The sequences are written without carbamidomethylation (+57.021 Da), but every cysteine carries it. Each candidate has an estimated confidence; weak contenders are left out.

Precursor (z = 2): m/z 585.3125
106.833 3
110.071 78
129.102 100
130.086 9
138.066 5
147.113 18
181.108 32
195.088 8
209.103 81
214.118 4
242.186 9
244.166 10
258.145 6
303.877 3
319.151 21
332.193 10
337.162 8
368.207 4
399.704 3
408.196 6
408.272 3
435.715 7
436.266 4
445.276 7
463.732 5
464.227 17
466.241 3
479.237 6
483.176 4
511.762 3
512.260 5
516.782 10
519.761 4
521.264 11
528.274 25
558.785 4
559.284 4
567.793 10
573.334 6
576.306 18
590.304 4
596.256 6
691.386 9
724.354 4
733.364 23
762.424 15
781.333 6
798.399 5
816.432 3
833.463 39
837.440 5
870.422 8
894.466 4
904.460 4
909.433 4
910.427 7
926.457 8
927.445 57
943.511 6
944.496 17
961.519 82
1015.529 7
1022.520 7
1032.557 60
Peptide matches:
1. HAQAAYRQPK [99%]
Modifications: none
Elemental formula: C51H80N18O14
Precursor mass error: +0.3 ppm
Backbone bonds with an ion: 8 of 9
Organism: Homo sapiens
Measured neutral mass: 1168.610 Da
Labelled peaks: 110.071 [Imm-H] | 129.102 [y1-H2O] | 130.086 [y1-NH3] | 147.113 [y1] | 181.108 [a2] | 209.103 [b2] | 244.166 [y2] | 319.151 [b3-H2O] | 337.162 [b3] | 399.704 [b7++] | 408.196 [b4] | 463.732 [b8++] | 479.237 [b5] | 512.260 [b9++] | 516.782 [y9++] | 576.306 [p-H2O++] | 691.386 [y5] | 762.424 [y6] | 798.399 [b7] | 816.432 [y7-NH3] | 833.463 [y7] | 909.433 [b8-NH3] | 926.457 [b8] | 944.496 [y8-NH3] | 961.519 [y8] | 1015.529 [y9-NH3] | 1032.557 [y9]
Another precursor seems to contribute: LKGHCQLGQK, 2+, precursor 584.82. Ions: 242.186 [b2] | 332.193 [y3] | 436.266 [b4] | 445.276 [y4] | 573.334 [y5] | 724.354 [b6] | 733.364 [y6] | 837.440 [b7] | 870.422 [y7] | 894.466 [b8] | 927.445 [y8] | 1022.520 [b9]

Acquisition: Sample species: Homo sapiens. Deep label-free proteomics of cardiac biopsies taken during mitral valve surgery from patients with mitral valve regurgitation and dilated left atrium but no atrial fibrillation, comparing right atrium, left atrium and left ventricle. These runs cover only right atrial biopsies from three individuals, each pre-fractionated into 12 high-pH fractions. Sample conditions: material: right atrium biopsy; clinical group: mitral valve regurgitation; fraction: 6. The proteins underwent trypsin digestion. MS instrument: Q Exactive | fragmentation: HCD.